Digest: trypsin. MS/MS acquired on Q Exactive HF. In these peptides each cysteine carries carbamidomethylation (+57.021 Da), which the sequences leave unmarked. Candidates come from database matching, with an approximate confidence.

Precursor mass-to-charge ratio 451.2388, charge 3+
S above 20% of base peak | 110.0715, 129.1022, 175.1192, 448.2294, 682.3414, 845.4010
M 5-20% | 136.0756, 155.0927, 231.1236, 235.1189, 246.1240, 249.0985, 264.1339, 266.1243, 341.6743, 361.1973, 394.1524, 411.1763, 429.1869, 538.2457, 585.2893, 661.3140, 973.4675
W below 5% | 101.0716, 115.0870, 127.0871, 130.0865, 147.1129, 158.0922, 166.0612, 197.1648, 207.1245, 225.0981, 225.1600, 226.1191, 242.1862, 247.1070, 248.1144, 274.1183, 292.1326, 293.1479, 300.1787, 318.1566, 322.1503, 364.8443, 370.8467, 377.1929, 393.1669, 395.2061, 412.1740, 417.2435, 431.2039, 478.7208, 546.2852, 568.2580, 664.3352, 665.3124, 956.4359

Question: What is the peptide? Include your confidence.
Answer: LKHQYPHSWR, 0.98

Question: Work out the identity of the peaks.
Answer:
| m/z | ion |
|---|---|
| 101.0716 | imm(Q) |
| 110.0715 | imm(H) |
| 136.0756 | imm(Y) |
| 158.0922 | y1-NH3 |
| 175.1192 | y1 |
| 207.1245 | int. PH-CO |
| 225.0981 | int. HS |
| 225.1600 | b2-NH3 |
| 235.1189 | int. PH |
| 242.1862 | b2 |
| 246.1240 | int. SW-CO |
| 266.1243 | int. HQ |
| 274.1183 | int. SW |
| 293.1479 | y4++ |
| 322.1503 | int. PHS |
| 341.6743 | y5++ |
| 361.1973 | y2 |
| 370.8467 | y8+++ |
| 393.1669 | int. HSW-H2O |
| 411.1763 | int. HSW |
| 429.1869 | int. HQY |
| 431.2039 | y3-NH3 |
| 448.2294 | y3 |
| 478.7208 | y7-NH3++ |
| 568.2580 | y4-NH3 |
| 585.2893 | y4 |
| 664.3352 | y5-H2O |
| 665.3124 | y5-NH3 |
| 682.3414 | y5 |
| 845.4010 | y6 |
| 956.4359 | y7-NH3 |
| 973.4675 | y7 |